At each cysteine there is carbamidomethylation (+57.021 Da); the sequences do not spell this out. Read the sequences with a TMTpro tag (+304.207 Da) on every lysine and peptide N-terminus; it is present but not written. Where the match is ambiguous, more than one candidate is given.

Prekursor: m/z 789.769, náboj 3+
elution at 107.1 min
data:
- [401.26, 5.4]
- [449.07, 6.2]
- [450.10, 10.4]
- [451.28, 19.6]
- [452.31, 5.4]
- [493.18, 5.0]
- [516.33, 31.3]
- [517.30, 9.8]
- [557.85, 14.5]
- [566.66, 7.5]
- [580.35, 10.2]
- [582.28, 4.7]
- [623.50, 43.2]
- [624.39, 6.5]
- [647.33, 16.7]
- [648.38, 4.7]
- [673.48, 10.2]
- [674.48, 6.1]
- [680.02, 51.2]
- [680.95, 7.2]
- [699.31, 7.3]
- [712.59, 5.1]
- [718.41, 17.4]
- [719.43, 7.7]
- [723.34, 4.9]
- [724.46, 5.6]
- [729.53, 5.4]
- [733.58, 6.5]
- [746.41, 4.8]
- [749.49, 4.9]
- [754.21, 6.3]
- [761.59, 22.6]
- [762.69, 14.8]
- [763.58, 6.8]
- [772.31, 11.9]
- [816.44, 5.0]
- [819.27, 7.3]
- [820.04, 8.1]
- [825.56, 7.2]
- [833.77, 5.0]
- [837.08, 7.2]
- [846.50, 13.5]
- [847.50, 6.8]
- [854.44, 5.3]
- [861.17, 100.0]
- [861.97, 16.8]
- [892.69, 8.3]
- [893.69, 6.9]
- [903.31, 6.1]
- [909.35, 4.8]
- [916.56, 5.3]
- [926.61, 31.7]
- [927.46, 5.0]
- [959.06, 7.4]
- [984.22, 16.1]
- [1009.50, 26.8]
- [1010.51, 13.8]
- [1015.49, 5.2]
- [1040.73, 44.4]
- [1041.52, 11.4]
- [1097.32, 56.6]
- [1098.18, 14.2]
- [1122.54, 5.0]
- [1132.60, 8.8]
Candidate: VLGVDQSEILYQAMDIIR 0.90
Elemental formula: C99[13C]7H176N24[15N]2O32S; Theoretical neutral mass: 2366.2840 Da; Share of listed intensity explained: 63%; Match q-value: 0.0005; Protein match: Protein arginine N-methyltransferase 3 (PRMT3, O60678)
Peak identities:
| m/z | ion |
|---|---|
| 401.26 | y3 |
| 516.33 | y4 |
| 623.50 | b9^2+ |
| 647.33 | y5 |
| 648.38 | y5 isotope |
| 673.48 | b4 |
| 680.02 | b10^2+ |
| 718.41 | y6 |
| 719.43 | y6 isotope |
| 761.59 | b11^2+ |
| 825.56 | b12^2+ |
| 846.50 | y7 |
| 847.50 | y7 isotope |
| 861.17 | b13^2+ |
| 916.56 | b6 |
| 926.61 | b14^2+ |
| 984.22 | b15^2+ |
| 1009.50 | y8 |
| 1010.51 | y8 isotope |
| 1040.73 | b16^2+ |
| 1097.32 | b17^2+ |
| 1122.54 | y9 |
| 1132.60 | b8 |

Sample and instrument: Sampled organism(s): Homo sapiens. The sample: material: retina (macular punch inferior to fovea); mixed in multiplex: post-mortem interval 12 h and 18 h, 7 donors; fraction: high pH fraction 30% acetonitrile. The peptides come from proteins digested with trypsin. Which instrument and fragmentation? Orbitrap Eclipse and CID. The fragment scans are low resolution (about ±0.5 m/z).